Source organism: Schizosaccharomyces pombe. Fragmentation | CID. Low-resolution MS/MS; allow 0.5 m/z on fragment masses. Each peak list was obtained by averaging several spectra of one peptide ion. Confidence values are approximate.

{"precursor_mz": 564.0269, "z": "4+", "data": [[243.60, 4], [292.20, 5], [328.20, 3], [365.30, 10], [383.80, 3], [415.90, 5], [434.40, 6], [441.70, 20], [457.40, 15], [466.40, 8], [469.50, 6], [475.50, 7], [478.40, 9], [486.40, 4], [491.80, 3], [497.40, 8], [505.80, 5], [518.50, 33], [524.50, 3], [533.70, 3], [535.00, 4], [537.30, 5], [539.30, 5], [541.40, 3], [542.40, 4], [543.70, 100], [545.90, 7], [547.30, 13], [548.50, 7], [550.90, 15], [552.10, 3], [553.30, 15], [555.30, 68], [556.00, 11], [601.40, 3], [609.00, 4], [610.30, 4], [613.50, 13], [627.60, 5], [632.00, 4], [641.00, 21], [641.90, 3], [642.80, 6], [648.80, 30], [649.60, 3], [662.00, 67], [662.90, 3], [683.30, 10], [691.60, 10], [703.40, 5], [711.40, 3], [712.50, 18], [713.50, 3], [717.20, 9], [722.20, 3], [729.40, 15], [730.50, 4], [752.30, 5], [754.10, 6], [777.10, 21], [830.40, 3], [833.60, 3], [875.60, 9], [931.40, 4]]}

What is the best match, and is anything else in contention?
YKDYLM[Oxidation]TPVGNPEGADKPNK
ID confidence: 99%
Other possibilities: none in contention

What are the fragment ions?
y13 2+	662.00
y15-H2O 3+	518.50
b11-H2O 2+	641.00
y15-H2O 2+	777.10
y13 3+	441.70
y14 2+	712.50
b4-NH3	553.30
y7	729.40
y12 2+	613.50
b5	683.30
y7 2+	365.30
y9 2+	478.40
b16-H2O 2+	875.60
b2	292.20
b7	931.40
y7 isotope	730.50
y4	486.40
y7-H2O	711.40
b6	830.40
y5	601.40

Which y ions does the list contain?
y4, y5, y7, y9, y12, y13 and y14.

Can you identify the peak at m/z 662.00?
Ion: y13 2+. m/z: 662.00. Corresponds to the last 13 residues (PVGNPEGADKPNK), charge 2+.

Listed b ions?
b2, b5, b6 and b7.